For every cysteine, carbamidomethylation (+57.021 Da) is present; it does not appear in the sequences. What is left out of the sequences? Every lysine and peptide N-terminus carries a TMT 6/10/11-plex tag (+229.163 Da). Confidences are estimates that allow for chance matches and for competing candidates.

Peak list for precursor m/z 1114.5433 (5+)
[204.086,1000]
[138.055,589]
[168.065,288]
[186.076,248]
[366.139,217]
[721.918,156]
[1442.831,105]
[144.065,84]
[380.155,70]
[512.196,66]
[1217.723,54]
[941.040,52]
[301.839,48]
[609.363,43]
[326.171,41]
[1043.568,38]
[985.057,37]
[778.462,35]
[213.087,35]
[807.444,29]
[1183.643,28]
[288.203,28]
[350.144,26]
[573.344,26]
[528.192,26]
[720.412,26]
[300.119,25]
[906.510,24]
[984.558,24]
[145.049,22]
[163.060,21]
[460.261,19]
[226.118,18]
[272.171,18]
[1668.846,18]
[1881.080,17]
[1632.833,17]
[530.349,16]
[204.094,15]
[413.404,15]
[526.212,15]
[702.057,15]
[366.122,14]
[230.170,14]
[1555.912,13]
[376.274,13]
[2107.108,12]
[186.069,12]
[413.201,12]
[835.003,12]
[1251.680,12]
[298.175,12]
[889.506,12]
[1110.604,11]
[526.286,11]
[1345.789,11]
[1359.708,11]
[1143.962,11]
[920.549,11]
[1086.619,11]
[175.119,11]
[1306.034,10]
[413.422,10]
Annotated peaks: -
Best hit: no reliable match
Measured neutral mass: 5567.680 Da

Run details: Organism of origin: Haliotis discus hannai. Recorded for this sample: run type: fraction series; material: cerebral ganglion; time of day: 00:00 (group D) and 12:00 (group L) mixed in TMT set. Digestion protease: trypsin. For these measurements the instrument was LTQ FT and fragmentation was done by HCD.